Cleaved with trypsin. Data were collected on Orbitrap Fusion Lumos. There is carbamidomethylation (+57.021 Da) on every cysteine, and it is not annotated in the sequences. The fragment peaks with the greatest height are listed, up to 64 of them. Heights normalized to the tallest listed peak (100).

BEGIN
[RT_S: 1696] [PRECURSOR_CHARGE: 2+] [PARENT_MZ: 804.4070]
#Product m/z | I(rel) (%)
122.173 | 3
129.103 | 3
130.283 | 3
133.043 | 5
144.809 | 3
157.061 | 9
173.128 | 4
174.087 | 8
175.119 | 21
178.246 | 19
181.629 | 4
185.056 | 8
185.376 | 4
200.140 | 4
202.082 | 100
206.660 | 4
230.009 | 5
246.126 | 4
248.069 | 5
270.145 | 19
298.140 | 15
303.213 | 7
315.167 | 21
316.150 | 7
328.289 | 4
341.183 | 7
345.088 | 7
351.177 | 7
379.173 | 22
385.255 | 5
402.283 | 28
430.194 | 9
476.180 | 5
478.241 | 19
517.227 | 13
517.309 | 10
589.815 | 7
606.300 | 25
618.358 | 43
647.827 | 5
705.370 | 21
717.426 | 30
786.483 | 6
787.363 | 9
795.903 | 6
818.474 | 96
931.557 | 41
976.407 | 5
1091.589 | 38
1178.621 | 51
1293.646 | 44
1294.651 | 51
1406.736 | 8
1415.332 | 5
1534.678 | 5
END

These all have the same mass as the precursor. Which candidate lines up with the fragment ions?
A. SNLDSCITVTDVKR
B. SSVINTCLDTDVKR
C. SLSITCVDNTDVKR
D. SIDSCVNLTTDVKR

A; SNLDSCITVTDVKR. Series b and y, matched ions: 17 for A, 5 for B, 5 for C and 6 for D.

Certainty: 99%
Fragment matches:
ion	m/z
y1	175.119
y2	303.213
y3	402.283
y4	517.309
y5	618.358
y6	717.426
y7	818.474
y8	931.557
y9	1091.589
y10	1178.621
y10^2	589.815
y11	1293.646
y12	1406.736
b2	202.082
b3	315.167
b4	430.194
b5	517.227
y3-NH3	385.255
b2-NH3	185.056
b3-NH3	298.140
a2	174.087
int SC	248.069
int LDS	316.150
int LDSC	476.180
immonium C(cam)	133.043
y11 iso1	1294.651